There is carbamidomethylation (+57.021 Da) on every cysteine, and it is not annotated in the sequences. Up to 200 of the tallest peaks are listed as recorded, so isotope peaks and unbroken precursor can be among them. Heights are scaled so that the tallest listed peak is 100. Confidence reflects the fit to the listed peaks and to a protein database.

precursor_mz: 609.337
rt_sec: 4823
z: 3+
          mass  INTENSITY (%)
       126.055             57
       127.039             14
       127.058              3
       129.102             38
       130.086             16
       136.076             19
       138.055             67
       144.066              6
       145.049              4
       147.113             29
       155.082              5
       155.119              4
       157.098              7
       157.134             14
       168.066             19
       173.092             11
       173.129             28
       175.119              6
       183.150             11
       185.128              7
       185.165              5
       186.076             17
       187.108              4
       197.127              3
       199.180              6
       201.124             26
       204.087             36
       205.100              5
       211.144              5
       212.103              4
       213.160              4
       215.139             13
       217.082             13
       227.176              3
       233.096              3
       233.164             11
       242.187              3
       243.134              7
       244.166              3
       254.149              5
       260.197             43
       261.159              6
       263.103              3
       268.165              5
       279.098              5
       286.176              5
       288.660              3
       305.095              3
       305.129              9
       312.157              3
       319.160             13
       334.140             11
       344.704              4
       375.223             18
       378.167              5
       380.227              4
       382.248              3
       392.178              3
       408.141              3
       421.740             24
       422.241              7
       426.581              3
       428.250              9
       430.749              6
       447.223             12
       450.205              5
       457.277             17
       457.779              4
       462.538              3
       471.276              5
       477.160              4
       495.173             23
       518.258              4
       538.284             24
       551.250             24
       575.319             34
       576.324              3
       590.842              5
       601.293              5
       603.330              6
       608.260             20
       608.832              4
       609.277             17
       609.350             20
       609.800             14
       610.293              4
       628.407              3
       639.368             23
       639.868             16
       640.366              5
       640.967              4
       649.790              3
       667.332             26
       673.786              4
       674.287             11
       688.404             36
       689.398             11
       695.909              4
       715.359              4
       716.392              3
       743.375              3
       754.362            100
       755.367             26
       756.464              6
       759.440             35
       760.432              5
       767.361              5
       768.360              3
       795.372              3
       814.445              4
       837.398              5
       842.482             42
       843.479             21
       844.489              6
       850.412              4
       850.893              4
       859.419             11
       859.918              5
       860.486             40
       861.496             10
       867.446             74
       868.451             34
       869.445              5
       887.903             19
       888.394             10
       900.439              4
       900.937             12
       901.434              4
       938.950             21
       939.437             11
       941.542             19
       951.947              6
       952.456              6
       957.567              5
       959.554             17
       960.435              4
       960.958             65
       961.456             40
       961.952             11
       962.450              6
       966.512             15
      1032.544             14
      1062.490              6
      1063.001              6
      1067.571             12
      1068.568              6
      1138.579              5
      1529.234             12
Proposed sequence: KIADFLATVLSEYDIK
ID confidence: very strong, 99%
Alternative assignments: none close
Mods: none
Chemical formula: C85H136N18O26
Monoisotopic mass: 1824.9873 Da
Matched intensity: 53%
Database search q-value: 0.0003
From protein: RNA helicase (PSYICH_LOCUS15060, A0A9P0D6S9)
Organism: Psylliodes chrysocephalus
Order taken from the database: K1-I2, A3-D4
Identified fragments:
- 129.102: y(1)-H2O
- 130.086: y(1)-NH3
- 136.076: immonium Y
- 147.113: y(1)
- 155.082: int AT-H2O
- 157.134: int IA-CO
- 173.092: int AT
- 173.129: int TV-CO
- 185.128: int IA
- 185.165: int VL-CO
- 201.124: int TV
- 213.160: int VL
- 217.082: int SE
- 233.164: int FL-CO
- 242.187: b(2)
- 260.197: y(2)
- 261.159: int FL
- 263.103: int DF
- 268.165: int LAT-H2O
- 279.098: int YD
- 286.176: int LAT
- 334.140: int ADF
- 344.704: b(6)^2
- 375.223: y(3)
- 380.227: b(7)^2
- 392.178: int YDI
- 408.141: int EYD
- 421.740: b(8)-H2O^2
- 422.241: b(8)-H2O^2+i
- 428.250: b(4)
- 430.749: b(8)^2
- 447.223: int IADF
- 471.276: b(9)-H2O^2
- 495.173: int SEYD
- 538.284: y(4)
- 575.319: b(5)
- 576.324: b(5)+i
- 603.330: precursor-H2O^3
- 667.332: y(5)
- 688.404: b(6)
- 754.362: y(6)
- 755.367: y(6)+i
- 759.440: b(7)
- 842.482: b(8)-H2O
- 843.479: b(8)-H2O+i
- 844.489: b(8)-H2O+2i
- 850.412: y(7)-NH3
- 860.486: b(8)
- 861.496: b(8)+i
- 867.446: y(7)
- 868.451: y(7)+i
- 941.542: b(9)-H2O
- 959.554: b(9)
- 966.512: y(8)
- 1067.571: y(9)
- 1068.568: y(9)+i

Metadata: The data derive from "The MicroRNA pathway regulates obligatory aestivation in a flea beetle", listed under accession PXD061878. Sample from Psylliodes chrysocephalus. The sample: material: whole body, adult females (pool of 4). Digestion enzyme: trypsin. Precursors were fragmented using HCD; instrument: Q Exactive.